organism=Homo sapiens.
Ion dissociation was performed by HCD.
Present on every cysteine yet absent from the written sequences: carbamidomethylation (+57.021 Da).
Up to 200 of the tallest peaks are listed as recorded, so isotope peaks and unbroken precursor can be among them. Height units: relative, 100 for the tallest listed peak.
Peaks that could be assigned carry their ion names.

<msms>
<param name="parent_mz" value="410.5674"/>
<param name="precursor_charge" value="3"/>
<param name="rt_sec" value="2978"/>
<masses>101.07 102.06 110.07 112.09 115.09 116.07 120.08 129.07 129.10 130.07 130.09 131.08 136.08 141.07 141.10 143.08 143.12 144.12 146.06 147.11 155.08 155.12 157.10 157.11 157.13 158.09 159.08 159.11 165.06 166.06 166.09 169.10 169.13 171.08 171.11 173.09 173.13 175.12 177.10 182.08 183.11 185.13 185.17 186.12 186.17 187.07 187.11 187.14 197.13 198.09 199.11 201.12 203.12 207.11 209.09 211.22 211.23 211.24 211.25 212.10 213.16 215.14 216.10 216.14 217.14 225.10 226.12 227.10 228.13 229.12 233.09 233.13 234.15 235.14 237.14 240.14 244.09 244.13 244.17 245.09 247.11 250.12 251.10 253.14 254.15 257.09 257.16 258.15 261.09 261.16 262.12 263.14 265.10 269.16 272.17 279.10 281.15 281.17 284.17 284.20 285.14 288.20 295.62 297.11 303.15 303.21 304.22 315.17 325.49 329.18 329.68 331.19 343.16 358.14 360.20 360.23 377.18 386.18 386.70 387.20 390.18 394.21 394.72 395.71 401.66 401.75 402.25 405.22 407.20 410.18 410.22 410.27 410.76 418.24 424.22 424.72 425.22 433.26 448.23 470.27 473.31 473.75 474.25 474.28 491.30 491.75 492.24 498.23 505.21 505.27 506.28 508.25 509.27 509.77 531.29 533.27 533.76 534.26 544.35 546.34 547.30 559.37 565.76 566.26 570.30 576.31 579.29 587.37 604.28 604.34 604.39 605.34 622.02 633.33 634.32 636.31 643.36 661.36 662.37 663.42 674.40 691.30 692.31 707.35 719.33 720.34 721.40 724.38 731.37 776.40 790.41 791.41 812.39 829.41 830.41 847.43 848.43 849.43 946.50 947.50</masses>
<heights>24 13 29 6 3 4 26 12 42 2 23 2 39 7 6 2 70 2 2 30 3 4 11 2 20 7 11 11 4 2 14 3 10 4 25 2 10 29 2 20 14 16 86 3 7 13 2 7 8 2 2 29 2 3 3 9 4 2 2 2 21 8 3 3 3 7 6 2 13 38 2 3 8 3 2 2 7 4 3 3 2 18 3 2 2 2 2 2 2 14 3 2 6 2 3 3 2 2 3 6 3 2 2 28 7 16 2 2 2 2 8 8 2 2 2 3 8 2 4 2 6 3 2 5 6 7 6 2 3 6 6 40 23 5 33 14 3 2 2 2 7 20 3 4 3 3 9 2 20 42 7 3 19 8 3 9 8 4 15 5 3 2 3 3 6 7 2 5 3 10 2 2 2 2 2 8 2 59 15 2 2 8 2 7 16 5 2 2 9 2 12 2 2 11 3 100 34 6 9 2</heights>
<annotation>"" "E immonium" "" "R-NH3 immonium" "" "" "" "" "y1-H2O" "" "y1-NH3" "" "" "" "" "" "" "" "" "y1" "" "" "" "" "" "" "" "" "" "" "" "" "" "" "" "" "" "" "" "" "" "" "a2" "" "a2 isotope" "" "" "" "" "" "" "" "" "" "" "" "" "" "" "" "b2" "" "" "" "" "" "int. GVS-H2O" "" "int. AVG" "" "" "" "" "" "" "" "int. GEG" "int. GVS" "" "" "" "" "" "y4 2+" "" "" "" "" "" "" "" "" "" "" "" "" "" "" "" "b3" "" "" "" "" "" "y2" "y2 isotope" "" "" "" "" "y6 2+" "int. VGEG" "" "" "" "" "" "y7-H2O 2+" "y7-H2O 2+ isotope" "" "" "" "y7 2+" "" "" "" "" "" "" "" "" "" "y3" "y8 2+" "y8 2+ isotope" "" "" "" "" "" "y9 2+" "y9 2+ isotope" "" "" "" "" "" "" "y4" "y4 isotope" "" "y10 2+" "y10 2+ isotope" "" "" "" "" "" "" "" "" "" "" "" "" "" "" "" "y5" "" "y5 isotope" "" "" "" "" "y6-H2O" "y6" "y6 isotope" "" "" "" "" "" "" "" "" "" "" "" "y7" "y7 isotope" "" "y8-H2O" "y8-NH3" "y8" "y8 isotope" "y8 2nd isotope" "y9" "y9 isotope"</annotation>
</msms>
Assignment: VIAVGEGVSDRK, probability 99%
Modifications: none | Formula: C52H92N16O18 | Mass error: +2.3 ppm | Share of listed intensity explained: 40% | Cleavages seen: 10 of 11 | From protein: Synaptic vesicle membrane protein VAT-1 homolog (VAT1, Q99536) | Protein positions: 118-129 | Observed mass: 1228.680 Da